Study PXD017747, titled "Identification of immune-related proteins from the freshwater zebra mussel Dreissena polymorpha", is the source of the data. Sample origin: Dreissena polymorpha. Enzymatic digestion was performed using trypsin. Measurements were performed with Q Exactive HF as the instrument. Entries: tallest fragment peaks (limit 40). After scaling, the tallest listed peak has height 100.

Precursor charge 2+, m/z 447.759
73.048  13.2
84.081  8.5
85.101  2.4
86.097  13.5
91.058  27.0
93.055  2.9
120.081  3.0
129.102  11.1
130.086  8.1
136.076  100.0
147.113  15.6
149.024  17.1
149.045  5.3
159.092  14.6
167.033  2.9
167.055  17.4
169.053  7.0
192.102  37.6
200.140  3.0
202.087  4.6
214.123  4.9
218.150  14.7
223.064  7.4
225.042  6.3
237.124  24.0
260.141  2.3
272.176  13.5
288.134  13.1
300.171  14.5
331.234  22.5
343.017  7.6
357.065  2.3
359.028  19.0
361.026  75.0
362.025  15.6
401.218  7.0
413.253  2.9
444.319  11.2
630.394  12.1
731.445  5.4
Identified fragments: y1 +K at 147.11 | y2 +A at 218.15 | y3 +L at 331.23 | y4 +I at 444.32 | y5 +W at 630.39 | y6 +T at 731.45 | y1-H2O at 129.10 | y1-NH3 at 130.09 | y2-H2O at 200.14 | a2 at 237.12 | internal TW-CO at 260.14 | internal WI-CO at 272.18 | internal TW at 288.13 | internal WI at 300.17 | internal TWI at 401.22 | internal WIL at 413.25 | imm(K-NH3) at 84.08 | imm(L/I) at 86.10 | imm(Y) at 136.08 | imm(W) at 159.09
Candidate: YTWILAK, fairly high, 95%
Modifications: none
Theoretical neutral mass: 893.5011 Da
Matched intensity: 53%
Backbone bonds with an ion: 6 of 6
Residues whose order the peaks leave open: none